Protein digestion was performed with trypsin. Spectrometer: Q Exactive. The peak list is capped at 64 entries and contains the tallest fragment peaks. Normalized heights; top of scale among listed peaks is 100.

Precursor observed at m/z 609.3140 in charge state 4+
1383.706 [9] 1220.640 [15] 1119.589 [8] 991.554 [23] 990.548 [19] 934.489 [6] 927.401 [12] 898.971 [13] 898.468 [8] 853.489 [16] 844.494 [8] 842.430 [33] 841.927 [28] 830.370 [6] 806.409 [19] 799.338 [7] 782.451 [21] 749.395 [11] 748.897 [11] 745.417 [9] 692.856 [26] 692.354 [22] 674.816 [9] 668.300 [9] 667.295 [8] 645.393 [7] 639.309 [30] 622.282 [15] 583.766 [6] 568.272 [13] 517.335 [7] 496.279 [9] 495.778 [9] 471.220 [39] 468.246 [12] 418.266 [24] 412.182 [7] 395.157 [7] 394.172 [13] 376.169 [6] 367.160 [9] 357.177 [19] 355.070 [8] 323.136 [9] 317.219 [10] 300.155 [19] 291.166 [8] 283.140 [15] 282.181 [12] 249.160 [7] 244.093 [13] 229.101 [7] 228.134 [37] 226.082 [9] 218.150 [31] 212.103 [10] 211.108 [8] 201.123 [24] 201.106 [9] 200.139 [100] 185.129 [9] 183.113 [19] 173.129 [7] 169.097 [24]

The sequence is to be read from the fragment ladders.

The precursor appears at m/z 609.3140 with charge 4+; its neutral mass is 2433.227 Da.

y series, read from the C-terminus, starting from water plus a proton (19.018):
y2 218.150: +199.132 = a gap consistent with A + K
y3 317.219: +99.069 = V
y4 418.266: +101.047 = T
y5 517.335: +99.069 = V
y6 645.393: +128.058 = Q
y7 782.451: +137.058 = H
y8 853.489: +71.038 = A
y9 990.548: +137.059 = H
y10 1119.589: +129.041 = E
y11 1220.640: +101.051 = T
y12 1383.706: +163.066 = Y
MH+ exceeds the last y ion by 1050.53, corresponding to a gap, not read here

b series, reading in from the N-terminus, initial value a proton (1.007):
b2 228.134: +227.127 = a gap consistent with A + R, or L/I + N, or Q + V
b3 357.177: +129.043 = E
b4 471.220: +114.043 = N
b5 568.272: +97.052 = P
b6 639.309: +71.037 = A

Between the cleavages of b 639.309 and y 1383.706, by the precursor mass: 412.23 = a gap, not read here

Result: {227.127}ENPA{412.23}YTEHAHQVTV{199.132}, incomplete where a mass is shown.

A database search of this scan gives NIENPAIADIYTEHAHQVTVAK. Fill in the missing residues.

- NI: calculated 227.127, observed 227.127
- IADI: calculated 412.232, observed 412.23
- AK: calculated 199.132, observed 199.132
Calculated mass 2433.229 Da; observed 2433.227 Da.

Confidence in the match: 99%
Annotated peaks: {"200.139": "a_2", "471.220": "b_4", "228.134": "b_2", "842.430": "y_15(2+) isotope", "218.150": "y_2", "639.309": "b_6", "841.927": "y_15(2+)", "692.856": "y_12(2+) isotope", "169.097": "int PA", "201.123": "y_2-NH3", "418.266": "y_4", "991.554": "y_9 isotope", "692.354": "y_12(2+)", "782.451": "y_7", "990.548": "y_9", "300.155": "int IAD", "806.409": "y_14(2+)", "357.177": "b_3", "853.489": "y_8", "622.282": "b_6-NH3", "1220.640": "y_11", "283.140": "int NPA", "568.272": "b_5", "244.093": "int EN", "898.971": "y_16(2+) isotope", "468.246": "int PAIAD", "282.181": "int PAI", "749.395": "y_13(2+) isotope", "748.897": "y_13(2+)", "317.219": "y_3", "212.103": "int NP", "496.279": "y_9(2+) isotope", "1383.706": "y_12", "226.082": "int EN-H2O", "495.778": "y_9(2+)", "185.129": "int AI", "1119.589": "y_10", "898.468": "y_16(2+)", "211.108": "b_2-NH3", "517.335": "y_5", "645.393": "y_6", "412.182": "int ENPA"}